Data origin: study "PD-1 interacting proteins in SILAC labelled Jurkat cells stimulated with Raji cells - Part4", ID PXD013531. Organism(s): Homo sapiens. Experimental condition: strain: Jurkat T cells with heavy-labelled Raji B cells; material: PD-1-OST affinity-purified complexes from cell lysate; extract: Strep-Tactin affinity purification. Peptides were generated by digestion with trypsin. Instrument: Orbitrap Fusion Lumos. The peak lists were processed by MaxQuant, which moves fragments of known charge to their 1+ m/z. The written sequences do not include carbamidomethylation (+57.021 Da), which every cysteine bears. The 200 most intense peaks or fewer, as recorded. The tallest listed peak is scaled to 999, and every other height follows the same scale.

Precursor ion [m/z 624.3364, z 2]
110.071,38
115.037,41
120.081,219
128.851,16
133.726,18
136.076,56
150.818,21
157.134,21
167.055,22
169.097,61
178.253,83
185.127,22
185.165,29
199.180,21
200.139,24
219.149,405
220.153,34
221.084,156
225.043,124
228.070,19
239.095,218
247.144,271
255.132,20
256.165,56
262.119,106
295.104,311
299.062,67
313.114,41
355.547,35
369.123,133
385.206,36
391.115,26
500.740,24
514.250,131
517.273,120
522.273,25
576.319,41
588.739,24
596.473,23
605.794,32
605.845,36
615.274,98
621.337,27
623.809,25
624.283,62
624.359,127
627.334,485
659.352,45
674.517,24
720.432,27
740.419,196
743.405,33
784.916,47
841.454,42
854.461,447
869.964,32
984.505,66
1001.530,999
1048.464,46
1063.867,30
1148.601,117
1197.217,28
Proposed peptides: {"VFFNILEEAR[+10.0083]": "99%"}
Modifications: a heavy SILAC label on R10
Molecular formula: C52[13C]6H88N10[15N]4O16
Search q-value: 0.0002
Peak annotations: 120.081 = immonium F | 185.127 = y1+ | 219.149 = a2+ | 220.153 = a2+ isotope | 247.144 = b2+ | 256.165 = y2+ | 262.119 = internal FN | 385.206 = y3+ | 514.250 = y4+ | 522.273 = internal FFNI | 621.337 = b5+ | 627.334 = y5+ | 740.419 = y6+ | 854.461 = y7+ | 984.505 = y8-NH3+ | 1001.530 = y8+ | 1148.601 = y9+